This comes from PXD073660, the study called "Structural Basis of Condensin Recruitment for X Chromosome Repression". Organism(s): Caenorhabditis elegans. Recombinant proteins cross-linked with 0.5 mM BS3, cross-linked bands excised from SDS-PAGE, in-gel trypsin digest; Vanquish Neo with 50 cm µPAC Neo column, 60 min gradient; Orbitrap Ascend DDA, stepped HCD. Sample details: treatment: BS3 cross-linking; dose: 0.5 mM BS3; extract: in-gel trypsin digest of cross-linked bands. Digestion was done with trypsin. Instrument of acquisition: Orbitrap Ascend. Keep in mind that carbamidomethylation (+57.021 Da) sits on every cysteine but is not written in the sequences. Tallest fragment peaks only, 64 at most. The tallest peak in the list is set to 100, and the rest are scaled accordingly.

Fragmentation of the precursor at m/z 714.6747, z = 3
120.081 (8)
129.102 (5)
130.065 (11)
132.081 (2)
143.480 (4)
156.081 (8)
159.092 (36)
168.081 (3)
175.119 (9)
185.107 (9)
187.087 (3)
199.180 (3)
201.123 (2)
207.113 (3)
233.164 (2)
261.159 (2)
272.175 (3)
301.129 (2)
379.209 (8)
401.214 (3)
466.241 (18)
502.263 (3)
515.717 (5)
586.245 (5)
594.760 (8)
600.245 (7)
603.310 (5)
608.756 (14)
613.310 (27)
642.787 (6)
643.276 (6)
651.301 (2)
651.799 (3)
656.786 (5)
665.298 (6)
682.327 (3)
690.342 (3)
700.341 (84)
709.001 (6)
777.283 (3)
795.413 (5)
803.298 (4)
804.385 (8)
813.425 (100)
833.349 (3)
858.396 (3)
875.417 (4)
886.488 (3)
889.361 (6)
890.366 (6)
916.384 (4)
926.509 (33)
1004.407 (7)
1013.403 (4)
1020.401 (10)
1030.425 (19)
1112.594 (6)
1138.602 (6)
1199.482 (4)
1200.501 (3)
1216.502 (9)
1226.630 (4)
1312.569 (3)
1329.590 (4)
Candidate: (+26.02)-GNKDSDCLNWLLSFSGFR, probability 0.45; anything else, probability 0.55
Peak assignments: 120.08 = imm. F, 159.09 = imm. W, 175.12 = y1, 201.12 = internal-LS, 301.13 = internal-NW, 379.21 = y3, 466.24 = y4, 515.72 = b9(2+), 600.25 = b10-17(2+), 608.76 = b10(2+), 613.31 = y5, 656.79 = b11-17(2+), 665.30 = b11(2+), 682.33 = y6-18, 700.34 = y6, 709.00 = p-17(3+), 795.41 = y7-18, 803.30 = b7, 813.43 = y7, 916.38 = b8, 926.51 = y8, 1013.40 = b9-17, 1030.43 = b9, 1112.59 = y9, 1199.48 = b10-17, 1216.50 = b10, 1226.63 = y10, 1312.57 = b11-17, 1329.59 = b11